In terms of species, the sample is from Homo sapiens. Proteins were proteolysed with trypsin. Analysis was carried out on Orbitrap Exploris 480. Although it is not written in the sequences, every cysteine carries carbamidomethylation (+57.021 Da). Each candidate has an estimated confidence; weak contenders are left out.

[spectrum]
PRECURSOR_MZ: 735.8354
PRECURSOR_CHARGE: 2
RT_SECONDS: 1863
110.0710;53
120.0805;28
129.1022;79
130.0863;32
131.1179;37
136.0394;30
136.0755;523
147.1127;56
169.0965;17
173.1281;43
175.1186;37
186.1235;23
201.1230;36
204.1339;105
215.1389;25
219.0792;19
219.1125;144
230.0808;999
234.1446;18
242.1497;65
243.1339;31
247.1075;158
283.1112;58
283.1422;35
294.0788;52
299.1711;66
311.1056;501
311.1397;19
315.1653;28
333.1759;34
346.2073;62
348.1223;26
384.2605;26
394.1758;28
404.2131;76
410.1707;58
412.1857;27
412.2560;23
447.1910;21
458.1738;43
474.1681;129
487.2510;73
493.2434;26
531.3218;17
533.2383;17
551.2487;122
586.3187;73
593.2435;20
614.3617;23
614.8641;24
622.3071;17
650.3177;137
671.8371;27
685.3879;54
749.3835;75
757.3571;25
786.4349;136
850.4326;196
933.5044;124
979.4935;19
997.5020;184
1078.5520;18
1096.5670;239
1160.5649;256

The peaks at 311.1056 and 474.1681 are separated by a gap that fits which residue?
The residue matching the gap of 163.0625 is tyrosine (Y), residue mass 163.0633.

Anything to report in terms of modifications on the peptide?
Yes, record oxidation on M2 and oxidation on M8.

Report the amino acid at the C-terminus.
The residue is lysine (K).

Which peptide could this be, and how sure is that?
YM(ox)YFTVVM(ox)AEGK
Confidence: 99%

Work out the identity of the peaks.
136.0755 Imm-Y, 311.1056 b2, 1160.5649 y10, 1096.5670 y10-64, 850.4326 y8, 997.5020 y9, 247.1075 b2-64, 650.3177 y6, 786.4349 y8-64, 474.1681 b3, 933.5044 y9-64, 551.2487 y5, 204.1339 y2, 129.1022 y1-18, 404.2131 y4, 749.3835 y7, 487.2510 y5-64, 586.3187 y6-64, 283.1112 a2, 410.1707 b3-64, 147.1127 y1, 685.3879 y7-64, 173.1281 internal-TV-28, 458.1738 internal-M(ox)YF, 201.1230 internal-TV, 283.1422 internal-YF-28, 333.1759 y3, 130.0863 y1-17, 315.1653 y3-18, 120.0805 Imm-F, 394.1758 internal-YFT-18, 412.1857 internal-YFT, 348.1223 internal-M(ox)AE, 757.3571 b6-64, 186.1235 y2-18, 447.1910 internal-VM(ox)AE, 311.1397 internal-YF, 979.4935 y9-18, 219.0792 internal-M(ox)A, 533.2383 y5-18

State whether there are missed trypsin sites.
None were missed.